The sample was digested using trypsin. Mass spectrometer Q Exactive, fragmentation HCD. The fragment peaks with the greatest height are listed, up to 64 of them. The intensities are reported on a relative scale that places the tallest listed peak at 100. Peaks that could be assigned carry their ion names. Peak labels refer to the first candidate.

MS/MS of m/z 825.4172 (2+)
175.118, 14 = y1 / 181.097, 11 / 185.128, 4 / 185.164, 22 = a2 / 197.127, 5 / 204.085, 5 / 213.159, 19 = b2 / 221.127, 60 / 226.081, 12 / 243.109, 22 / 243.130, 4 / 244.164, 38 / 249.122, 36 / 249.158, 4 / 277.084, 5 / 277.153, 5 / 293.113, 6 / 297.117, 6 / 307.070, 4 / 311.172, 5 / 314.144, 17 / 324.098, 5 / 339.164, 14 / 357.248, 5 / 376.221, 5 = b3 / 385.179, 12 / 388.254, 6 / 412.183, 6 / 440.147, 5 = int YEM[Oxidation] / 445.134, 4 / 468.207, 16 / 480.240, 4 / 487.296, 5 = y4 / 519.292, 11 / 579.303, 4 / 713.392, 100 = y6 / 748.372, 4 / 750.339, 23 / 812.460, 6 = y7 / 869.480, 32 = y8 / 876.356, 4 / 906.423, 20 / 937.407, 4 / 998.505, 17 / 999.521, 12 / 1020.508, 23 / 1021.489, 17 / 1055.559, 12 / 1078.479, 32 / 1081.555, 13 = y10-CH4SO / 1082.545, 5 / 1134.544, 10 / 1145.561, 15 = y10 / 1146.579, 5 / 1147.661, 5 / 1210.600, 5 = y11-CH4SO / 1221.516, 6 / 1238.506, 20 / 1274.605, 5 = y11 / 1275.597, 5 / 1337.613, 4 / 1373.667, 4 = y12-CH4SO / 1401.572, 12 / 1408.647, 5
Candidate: VLYEM[Oxidation]EGVPEQIAR [99%]
Modifications: oxidation on M5
Formula: C72H116N18O24S
Monoisotopic mass: 1648.8131 Da
Error: +4.1 ppm
Explained intensity: 30%
Bond coverage: 8 of 13
Neutral mass: 1648.820 Da